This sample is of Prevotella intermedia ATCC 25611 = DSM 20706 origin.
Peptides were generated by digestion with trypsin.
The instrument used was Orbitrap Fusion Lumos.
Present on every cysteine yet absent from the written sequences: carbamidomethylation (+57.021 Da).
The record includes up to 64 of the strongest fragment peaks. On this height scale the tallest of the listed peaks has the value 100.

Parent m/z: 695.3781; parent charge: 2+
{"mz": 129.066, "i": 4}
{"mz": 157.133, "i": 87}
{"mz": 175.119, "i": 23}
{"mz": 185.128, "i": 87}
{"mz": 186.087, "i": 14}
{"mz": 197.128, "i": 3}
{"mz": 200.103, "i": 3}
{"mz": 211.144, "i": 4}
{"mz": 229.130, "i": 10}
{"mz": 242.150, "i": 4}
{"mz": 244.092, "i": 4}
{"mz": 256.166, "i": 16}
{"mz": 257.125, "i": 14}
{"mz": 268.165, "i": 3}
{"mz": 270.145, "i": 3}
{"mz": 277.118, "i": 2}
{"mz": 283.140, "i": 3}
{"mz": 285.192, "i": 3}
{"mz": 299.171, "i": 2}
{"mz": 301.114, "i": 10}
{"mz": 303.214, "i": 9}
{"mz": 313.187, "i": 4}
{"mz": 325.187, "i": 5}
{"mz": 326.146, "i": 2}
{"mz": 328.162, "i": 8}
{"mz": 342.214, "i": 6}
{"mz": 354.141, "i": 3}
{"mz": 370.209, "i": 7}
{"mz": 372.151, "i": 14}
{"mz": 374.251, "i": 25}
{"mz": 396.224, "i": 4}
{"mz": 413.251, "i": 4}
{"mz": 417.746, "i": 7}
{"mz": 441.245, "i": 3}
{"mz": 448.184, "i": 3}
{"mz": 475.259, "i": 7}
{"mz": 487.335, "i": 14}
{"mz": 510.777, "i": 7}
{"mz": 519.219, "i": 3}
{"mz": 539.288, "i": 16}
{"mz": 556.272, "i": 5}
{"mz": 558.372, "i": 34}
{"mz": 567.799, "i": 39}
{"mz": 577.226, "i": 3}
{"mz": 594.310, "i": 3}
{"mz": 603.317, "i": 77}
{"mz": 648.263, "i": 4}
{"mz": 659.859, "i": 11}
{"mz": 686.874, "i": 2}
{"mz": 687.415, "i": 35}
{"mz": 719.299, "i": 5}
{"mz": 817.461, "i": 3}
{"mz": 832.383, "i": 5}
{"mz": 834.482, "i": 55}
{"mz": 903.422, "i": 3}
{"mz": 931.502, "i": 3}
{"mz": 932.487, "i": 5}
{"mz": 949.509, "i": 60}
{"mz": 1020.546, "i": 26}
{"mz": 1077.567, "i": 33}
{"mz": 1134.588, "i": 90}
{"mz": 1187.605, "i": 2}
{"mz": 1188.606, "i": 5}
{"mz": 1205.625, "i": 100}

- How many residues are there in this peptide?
  The peptide is 14 residues long.

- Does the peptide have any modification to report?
  No modifications to list.

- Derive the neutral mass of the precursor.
  1388.742 Da, calculated as (m/z − 1.00728) × 2.

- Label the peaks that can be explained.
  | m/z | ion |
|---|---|
| 129.066 | AG internal |
| 157.133 | a2 |
| 175.119 | y1 |
| 185.128 | b2 |
| 186.087 | AGG internal |
| 242.150 | LAG internal |
| 244.092 | GAD internal |
| 256.166 | b3 |
| 257.125 | AGGA internal |
| 277.118 | FE internal |
| 285.192 | a4 |
| 299.171 | LAGG internal |
| 301.114 | GGAD internal |
| 303.214 | y2 |
| 313.187 | b4 |
| 342.214 | a5 |
| 370.209 | b5 |
| 374.251 | y3 |
| 413.251 | a6 |
| 417.746 | y7++ |
| 441.245 | b6 |
| 475.259 | y8++ |
| 487.335 | y4 |
| 510.777 | y9++ |
| 539.288 | y10++ |
| 556.272 | b7 |
| 558.372 | y5 |
| 567.799 | y11++ |
| 594.310 | y12-H2O++ |
| 603.317 | y12++ |
| 659.859 | y13++ |
| 687.415 | y6 |
| 817.461 | y7-NH3 |
| 832.383 | b9 |
| 834.482 | y7 |
| 903.422 | b10 |
| 931.502 | y8-H2O |
| 932.487 | y8-NH3 |
| 949.509 | y8 |
| 1020.546 | y9 |
| 1077.567 | y10 |
| 1134.588 | y11 |
| 1188.606 | y12-NH3 |
| 1205.625 | y12 |

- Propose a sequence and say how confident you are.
  ALAGGADFEAIAKR
Conf.: 0.99

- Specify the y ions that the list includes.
  y1, y2, y3, y4, y5, y6, y7, y8, y9, y10, y11, y12 and y13.

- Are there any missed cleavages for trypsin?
  1 missed: after K13.

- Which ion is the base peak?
  You are looking at y12 at m/z 1205.625, which corresponds to the last 12 residues (AGGADFEAIAKR), charge 1+.